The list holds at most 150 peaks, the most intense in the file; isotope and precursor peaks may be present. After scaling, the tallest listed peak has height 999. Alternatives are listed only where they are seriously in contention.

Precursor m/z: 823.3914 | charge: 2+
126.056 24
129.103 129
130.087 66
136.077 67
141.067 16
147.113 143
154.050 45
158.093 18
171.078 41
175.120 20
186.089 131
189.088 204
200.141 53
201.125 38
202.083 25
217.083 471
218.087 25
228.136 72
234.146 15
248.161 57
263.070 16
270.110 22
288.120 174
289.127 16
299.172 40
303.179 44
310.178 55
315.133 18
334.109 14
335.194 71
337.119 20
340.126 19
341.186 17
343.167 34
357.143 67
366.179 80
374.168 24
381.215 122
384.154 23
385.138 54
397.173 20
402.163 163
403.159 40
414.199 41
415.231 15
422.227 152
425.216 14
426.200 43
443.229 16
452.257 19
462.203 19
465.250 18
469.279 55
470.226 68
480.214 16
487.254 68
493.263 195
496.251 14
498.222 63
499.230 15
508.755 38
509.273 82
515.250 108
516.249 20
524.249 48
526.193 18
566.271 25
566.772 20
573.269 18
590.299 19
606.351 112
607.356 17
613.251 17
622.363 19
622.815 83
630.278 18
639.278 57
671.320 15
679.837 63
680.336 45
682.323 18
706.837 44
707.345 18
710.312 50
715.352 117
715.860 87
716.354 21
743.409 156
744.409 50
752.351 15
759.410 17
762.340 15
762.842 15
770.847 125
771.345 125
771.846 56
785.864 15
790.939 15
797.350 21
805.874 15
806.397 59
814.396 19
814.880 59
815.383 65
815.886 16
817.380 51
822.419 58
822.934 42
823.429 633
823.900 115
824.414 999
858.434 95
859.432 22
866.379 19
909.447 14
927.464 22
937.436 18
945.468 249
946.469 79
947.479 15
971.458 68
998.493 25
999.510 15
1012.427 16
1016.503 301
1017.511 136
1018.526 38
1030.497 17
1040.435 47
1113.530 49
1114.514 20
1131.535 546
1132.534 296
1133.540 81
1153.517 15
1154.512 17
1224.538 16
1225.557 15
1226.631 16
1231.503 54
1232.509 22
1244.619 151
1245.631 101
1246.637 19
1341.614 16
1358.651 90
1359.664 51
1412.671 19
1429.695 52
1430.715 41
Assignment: SEANLDASDHLASSTK - 0.99
Mods: none | Chemical formula: C66H108N20O29 | Share of listed intensity explained: 60% | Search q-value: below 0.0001 | Residues whose order the peaks leave open: S1-E2
Assigned peaks:
129.103 y1-H2O
130.087 y1-NH3
147.113 y1
158.093 internal-AN-CO
186.089 internal-AN
189.088 a2
200.141 internal-NL-CO
217.083 b2
218.087 b2 iso1
228.136 internal-NL
248.161 y2
270.110 b3-H2O
288.120 b3
299.172 internal-ANL
315.133 internal-EAN
335.194 y3
340.126 internal-SDH
366.179 internal-DHL
374.168 a4
384.154 b4-H2O
385.138 b4-NH3
402.163 b4
414.199 internal-ANLD
422.227 y4
487.254 a5
493.263 y5
498.222 b5-NH3
499.230 b5-NH3 iso1
508.755 y10^2+
515.250 b5
516.249 b5 iso1
566.271 y11^2+
566.772 y11^2+ iso1
606.351 y6
607.356 y6 iso1
613.251 b6-NH3
622.815 y12^2+
630.278 b6
671.320 y13-NH3^2+
679.837 y13^2+
680.336 y13^2+ iso1
706.837 y14-NH3^2+
707.345 y14-NH3^2+ iso1
715.352 y14^2+
715.860 y14^2+ iso1
743.409 y7
744.409 y7 iso1
814.396 precursor-H2O^2+
814.880 precursor-NH3^2+
815.383 precursor-NH3^2+ iso1
815.886 precursor-NH3^2+ iso2
858.434 y8
859.432 y8 iso1
927.464 y9-H2O
945.468 y9
946.469 y9 iso1
947.479 y9 iso2
998.493 y10-H2O
1016.503 y10
1017.511 y10 iso1
1040.435 b10
1113.530 y11-H2O
1114.514 y11-NH3
1131.535 y11
1132.534 y11 iso1
1133.540 y11 iso2
1153.517 b11
1154.512 b11 iso1
1224.538 b12
1244.619 y12
1245.631 y12 iso1
1246.637 y12 iso2
1358.651 y13
1359.664 y13 iso1
1412.671 y14-NH3
1429.695 y14

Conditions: Origin (species): Arabidopsis thaliana. Cleavage enzyme: trypsin. Mass spectrometer used: Q Exactive.